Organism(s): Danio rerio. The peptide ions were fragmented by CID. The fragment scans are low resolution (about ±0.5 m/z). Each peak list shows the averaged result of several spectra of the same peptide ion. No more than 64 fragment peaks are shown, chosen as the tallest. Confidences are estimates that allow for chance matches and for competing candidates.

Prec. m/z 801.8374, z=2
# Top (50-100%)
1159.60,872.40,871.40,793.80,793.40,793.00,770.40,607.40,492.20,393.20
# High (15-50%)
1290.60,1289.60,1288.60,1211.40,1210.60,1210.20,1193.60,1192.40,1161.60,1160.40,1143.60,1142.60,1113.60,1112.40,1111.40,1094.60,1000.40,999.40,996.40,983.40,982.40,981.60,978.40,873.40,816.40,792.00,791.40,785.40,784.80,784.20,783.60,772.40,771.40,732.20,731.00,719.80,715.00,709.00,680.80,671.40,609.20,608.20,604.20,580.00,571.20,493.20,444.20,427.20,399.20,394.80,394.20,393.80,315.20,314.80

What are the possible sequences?
WGAEC[Carbamidomethyl]QTYDVSMR
ID confidence: confident, 99%

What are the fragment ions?
- y3, 393.20
- y4, 492.20
- p-H2O++, 793.00
- y5, 607.40
- y7, 871.40
- y9, 1159.60
- y6, 770.40
- y7 isotope, 872.40
- b9, 1111.40
- y9 isotope, 1160.40
- y8, 999.40
- b3, 315.20
- y4 isotope, 493.20
- y10, 1288.60
- b9 isotope, 1112.40
- b10, 1210.60
- y6 isotope, 771.40
- b4, 444.20
- y8 isotope, 1000.40
- b10 isotope, 1211.40
- y10 isotope, 1289.60
- b10-H2O, 1192.40
- b7-NH3, 816.40
- b8-H2O, 978.40
- b10-H2O isotope, 1193.60
- b8, 996.40
- y12++, 709.00
- b5, 604.20

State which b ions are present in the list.
b3, b4, b5, b8, b9 and b10.

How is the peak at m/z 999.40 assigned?
m/z 999.40, ion y8, the last 8 residues (QTYDVSMR), charge 1+.

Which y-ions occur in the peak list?
y3, y4, y5, y6, y7, y8, y9, y10 and y12.